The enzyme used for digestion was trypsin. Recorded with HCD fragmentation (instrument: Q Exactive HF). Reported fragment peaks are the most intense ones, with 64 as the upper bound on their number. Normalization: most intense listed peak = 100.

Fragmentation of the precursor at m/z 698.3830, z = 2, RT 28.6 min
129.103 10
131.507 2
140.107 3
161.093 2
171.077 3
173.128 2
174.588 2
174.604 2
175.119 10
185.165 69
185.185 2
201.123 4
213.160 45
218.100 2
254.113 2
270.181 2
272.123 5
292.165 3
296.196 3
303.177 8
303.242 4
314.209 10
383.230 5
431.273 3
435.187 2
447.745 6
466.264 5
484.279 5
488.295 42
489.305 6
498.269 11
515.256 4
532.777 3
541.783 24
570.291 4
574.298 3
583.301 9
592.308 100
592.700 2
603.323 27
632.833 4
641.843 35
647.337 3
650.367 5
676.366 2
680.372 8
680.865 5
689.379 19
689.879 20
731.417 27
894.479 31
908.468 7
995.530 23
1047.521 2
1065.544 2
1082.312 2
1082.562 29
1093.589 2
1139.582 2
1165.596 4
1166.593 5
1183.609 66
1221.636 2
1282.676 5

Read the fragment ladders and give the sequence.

Neutral mass 1394.751 Da (precursor m/z 698.3830, 2+).

Start at 19.018 (water plus a proton) and follow the y series from the C-terminus:
y1 175.119: +156.101 = R
y ion 303.177: +128.058 = a gap (could be Q, or A + G, in either order)
y ion 431.273: +128.096 = K
y ion 488.295: +57.022 = G
y ion 603.323: +115.028 = D
y ion 731.417: +128.094 = K
y ion 894.479: +163.062 = Y
y ion 995.530: +101.051 = T
y ion 1082.562: +87.032 = S
y ion 1183.609: +101.047 = T
y ion 1282.676: +99.067 = V
Beyond the last y ion, up to the whole peptide (MH+): 113.08 = L/I

Take a proton (1.007) as the start and read the b series from the N-terminus:
b2 213.160: +212.153 = a gap (could be L/I + V, in either order)
b3 314.209: +101.049 = T
b ion 908.468: +594.259 = a stretch of undetermined residues
b ion 1093.589: +185.121 = a gap (could be G + K, in either order)
Difference between MH+ less water and the last b ion: 284.16 = a gap (could be Q + R, in either order)

These singly charged ions give only part of the sequence: LVTSTYKDGK[128.058 Da]R. Leu and Ile weigh the same, so both are written L.

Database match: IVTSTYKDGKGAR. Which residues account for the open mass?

Gap 128.058 -> GA (128.059)
Calculated mass 1394.752 Da; observed 1394.751 Da.

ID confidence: very high, 99%
Fragment ions: 175.12 [y1]; 303.18 [y3]; 431.27 [y4]; 488.30 [y5]; 603.32 [y6]; 731.42 [y7]; 894.48 [y8]; 447.75 [y8^2]; 995.53 [y9]; 498.27 [y9^2]; 1082.56 [y10]; 541.78 [y10^2]; 1183.61 [y11]; 592.31 [y11^2]; 1282.68 [y12]; 641.84 [y12^2]; 213.16 [b2]; 314.21 [b3]; 908.47 [b8]; 1093.59 [b10]; 1065.54 [y10-17]; 532.78 [y10-18^2]; 1165.60 [y11-18]; 1166.59 [y11-17]; 583.30 [y11-18^2]; 632.83 [y12-18^2]; 296.20 [b3-18]; 383.23 [b4-18]; 484.28 [b5-18]; 647.34 [b6-18]; 185.17 [a2]; 689.38 [parent-18^2]; 173.13 [internal VT-28]; 201.12 [internal VT]; 292.17 [internal YK]; 689.88 [parent-18^2 iso1]